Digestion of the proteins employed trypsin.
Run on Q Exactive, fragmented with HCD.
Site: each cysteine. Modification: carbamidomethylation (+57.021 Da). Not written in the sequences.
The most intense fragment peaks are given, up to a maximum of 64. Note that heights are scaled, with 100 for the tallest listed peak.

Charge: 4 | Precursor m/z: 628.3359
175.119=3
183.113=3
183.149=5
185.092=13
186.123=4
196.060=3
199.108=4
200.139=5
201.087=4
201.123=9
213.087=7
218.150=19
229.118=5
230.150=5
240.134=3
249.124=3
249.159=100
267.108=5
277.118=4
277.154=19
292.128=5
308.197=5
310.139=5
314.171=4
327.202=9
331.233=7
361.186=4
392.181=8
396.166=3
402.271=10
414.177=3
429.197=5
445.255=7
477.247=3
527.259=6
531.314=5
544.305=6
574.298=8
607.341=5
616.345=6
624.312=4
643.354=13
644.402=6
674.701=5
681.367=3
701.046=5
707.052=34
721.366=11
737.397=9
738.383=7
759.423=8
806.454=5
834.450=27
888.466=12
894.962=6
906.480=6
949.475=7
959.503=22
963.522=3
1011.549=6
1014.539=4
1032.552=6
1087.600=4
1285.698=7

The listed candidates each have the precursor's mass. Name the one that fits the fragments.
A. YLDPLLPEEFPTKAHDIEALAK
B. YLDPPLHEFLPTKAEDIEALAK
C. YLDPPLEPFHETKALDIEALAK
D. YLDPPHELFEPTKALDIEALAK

Choice B, YLDPPLHEFLPTKAEDIEALAK. Matched b and y ion counts: 11 for A, 18 for B, 12 for C and 11 for D.

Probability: 99%
Peak identities:
y2	218.15
y3	331.23
y4	402.27
y5	531.31
y6	644.40
y7	759.42
y8	888.47
y9	959.50
y10	1087.60
y10 2+	544.31
y12	1285.70
y12 2+	643.35
y16 2+	906.48
y18 2+	1011.55
y18 3+	674.70
y19 3+	707.05
b2	277.15
b3	392.18
y2-H2O	200.14
y2-NH3	201.12
a2	249.16
int. DP-CO	185.09
int. PT	199.11
int. AE	201.09
int. DP	213.09
int. LD	229.12
int. TK	230.15
int. EF-CO	249.12
int. HE	267.11
int. EF	277.12
int. PPL	308.20
int. DPP	310.14
int. IEA	314.17
int. PTK	327.20
int. HEF-H2O	396.17
int. HEF	414.18
int. AEDI	429.20
int. PPLH	445.26
int. PLHE	477.25
int. LHEF	527.26
int. PPLHE	574.30
int. PLHEF	624.31
int. PPLHEF	721.37
int. PLHEFL	737.40